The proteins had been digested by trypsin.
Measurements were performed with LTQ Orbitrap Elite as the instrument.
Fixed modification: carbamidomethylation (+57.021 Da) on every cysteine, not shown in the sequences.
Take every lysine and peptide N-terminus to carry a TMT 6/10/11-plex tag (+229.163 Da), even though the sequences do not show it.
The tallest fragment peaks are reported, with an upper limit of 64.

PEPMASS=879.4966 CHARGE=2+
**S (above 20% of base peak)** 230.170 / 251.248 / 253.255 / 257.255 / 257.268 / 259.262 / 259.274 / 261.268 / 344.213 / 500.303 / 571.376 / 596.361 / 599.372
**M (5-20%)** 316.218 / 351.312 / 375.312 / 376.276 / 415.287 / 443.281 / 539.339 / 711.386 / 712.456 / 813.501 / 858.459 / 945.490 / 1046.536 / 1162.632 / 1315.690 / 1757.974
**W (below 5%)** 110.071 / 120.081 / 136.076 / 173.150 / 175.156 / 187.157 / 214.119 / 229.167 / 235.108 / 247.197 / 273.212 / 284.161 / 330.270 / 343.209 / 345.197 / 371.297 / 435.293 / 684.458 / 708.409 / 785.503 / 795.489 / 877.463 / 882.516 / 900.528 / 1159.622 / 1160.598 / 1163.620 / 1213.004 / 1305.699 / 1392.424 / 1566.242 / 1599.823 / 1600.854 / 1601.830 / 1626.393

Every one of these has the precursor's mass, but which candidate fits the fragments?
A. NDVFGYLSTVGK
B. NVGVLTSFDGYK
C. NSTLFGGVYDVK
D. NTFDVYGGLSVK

Candidate B, NVGVLTSFDGYK.

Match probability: 99%
Fragment assignments:
- y1, 376.28
- y2, 539.34
- y3, 596.36
- y4, 711.39
- y5, 858.46
- y6, 945.49
- y7, 1046.54
- y8, 1159.62
- b1, 344.21
- b2, 443.28
- b3, 500.30
- b4, 599.37
- b5, 712.46
- b6, 813.50
- b7, 900.53
- b9, 1162.63
- b6-H2O, 795.49
- a1, 316.22
- a2, 415.29
- a4, 571.38
- a5, 684.46
- precursor, 1757.97
- F immonium, 120.08
- Y immonium, 136.08
- whole tag, 230.17